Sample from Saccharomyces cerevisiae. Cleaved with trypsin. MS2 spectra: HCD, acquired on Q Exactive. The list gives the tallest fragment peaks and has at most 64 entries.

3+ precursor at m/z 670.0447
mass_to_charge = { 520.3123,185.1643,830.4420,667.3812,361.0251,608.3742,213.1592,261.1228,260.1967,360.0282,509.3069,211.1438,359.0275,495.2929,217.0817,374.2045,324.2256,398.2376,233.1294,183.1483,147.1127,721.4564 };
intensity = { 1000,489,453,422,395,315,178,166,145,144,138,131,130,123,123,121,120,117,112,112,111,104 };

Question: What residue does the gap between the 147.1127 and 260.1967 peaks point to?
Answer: The residue mass of leucine or isoleucine (L/I) is 113.0841, which matches the gap of 113.0840.

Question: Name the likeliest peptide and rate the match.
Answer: VIANPLLLSEQYFPYLK (near certain)

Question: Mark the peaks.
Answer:
| m/z | ion |
|---|---|
| 147.1127 | y1 |
| 183.1483 | internal-PL-28 |
| 185.1643 | a2 |
| 211.1438 | internal-PL |
| 213.1592 | b2 |
| 217.0817 | internal-SE |
| 233.1294 | internal-PY-28 |
| 260.1967 | y2 |
| 261.1228 | internal-PY |
| 324.2256 | internal-PLL |
| 374.2045 | internal-PYL |
| 398.2376 | b4 |
| 495.2929 | b5 |
| 520.3123 | y4 |
| 608.3742 | b6 |
| 667.3812 | y5 |
| 721.4564 | b7 |
| 830.4420 | y6 |